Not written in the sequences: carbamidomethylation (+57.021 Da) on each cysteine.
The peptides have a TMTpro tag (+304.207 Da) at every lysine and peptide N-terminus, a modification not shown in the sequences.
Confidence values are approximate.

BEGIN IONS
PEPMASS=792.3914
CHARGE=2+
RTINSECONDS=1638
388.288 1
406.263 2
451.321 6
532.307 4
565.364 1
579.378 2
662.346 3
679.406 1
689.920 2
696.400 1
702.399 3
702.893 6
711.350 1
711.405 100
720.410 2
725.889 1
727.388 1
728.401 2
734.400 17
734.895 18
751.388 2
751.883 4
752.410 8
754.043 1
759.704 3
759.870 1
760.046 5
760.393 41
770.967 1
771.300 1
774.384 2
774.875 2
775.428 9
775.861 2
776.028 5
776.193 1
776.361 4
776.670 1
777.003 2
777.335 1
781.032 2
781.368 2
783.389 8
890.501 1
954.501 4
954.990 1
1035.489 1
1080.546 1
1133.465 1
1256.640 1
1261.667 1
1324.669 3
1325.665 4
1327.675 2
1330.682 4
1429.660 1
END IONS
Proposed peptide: TGS[Phospho]NNM[Oxidation]QK - 98%
Formula: C49[13C]14H109N14[15N]4O24PS; Calculated mass: 1582.7672 Da; Error: +0.7 ppm; Matched intensity: 23%; Cleavages seen: 4 of 7; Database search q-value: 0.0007; Source protein: WD repeat-containing protein, putative (PF3D7_1228800, Q8I5D0); Protein positions: 1602-1609; Organism: Plasmodium falciparum; Observed mass: 1582.768 Da; Order not shown by the fragments: G2-S3, N4-M6
Annotated peaks: [(406.263, "b1"), (451.321, "y1"), (532.307, "b3-H3PO4"), (579.378, "y2"), (760.393, "b5-H3PO4"), (783.389, "p-H2O^2+"), (890.501, "y5-CH4SO"), (954.501, "y5"), (1035.489, "b7-H3PO4"), (1080.546, "y7-H3PO4"), (1133.465, "b7")]

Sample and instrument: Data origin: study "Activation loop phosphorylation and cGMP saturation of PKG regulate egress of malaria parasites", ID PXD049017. Taxonomy: Plasmodium falciparum 3D7. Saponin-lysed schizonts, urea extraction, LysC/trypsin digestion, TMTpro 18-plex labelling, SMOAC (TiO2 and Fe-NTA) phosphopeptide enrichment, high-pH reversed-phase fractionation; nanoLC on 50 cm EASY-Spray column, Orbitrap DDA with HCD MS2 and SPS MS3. enzyme=trypsin. Precursors were fragmented using CID; instrument: Orbitrap Eclipse.